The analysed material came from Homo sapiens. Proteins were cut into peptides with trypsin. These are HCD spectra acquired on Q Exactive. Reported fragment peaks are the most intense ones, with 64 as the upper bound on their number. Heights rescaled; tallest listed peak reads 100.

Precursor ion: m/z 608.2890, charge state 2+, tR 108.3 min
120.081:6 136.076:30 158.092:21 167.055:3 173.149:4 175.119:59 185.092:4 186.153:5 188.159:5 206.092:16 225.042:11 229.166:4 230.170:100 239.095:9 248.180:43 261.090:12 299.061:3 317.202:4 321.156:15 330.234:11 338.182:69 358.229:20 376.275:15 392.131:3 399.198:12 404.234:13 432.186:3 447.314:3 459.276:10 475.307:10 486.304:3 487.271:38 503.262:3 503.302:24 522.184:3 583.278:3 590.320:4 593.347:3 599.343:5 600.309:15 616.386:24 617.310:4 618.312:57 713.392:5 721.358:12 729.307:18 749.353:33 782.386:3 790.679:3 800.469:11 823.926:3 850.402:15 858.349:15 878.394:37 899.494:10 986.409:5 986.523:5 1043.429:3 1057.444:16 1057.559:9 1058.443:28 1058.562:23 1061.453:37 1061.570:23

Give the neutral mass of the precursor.
With 1.00728 as the proton mass, (m/z − 1.00728) × 2 = 1214.563 Da.

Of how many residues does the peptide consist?
The peptide is 7 residues long.

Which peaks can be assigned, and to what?
y1 = 175.119, y2 = 338.182, y5 = 729.307, y6 = 858.349, b1 = 358.229, b2 = 487.271, b3 = 618.312, b4 = 749.353, b5 = 878.394, y1-17 = 158.092, y2-17 = 321.156, a1 = 330.234, a2 = 459.276, a3 = 590.320, a4 = 721.358, a5 = 850.402, internal EM = 261.090, internal EMM = 392.131, imm. Y = 136.076, cleaved tag = 230.170

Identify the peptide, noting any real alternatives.
(tmt)-QEMMEYR
Probability: 0.98
Probably mixed in: (tmt)-SSVLPSPSGR (2+, m/z 608.35): b2 = 404.234, b3 = 503.302, y6 = 600.309, b4 = 616.386, y7 = 713.392, b6 = 800.469, y9 = 899.494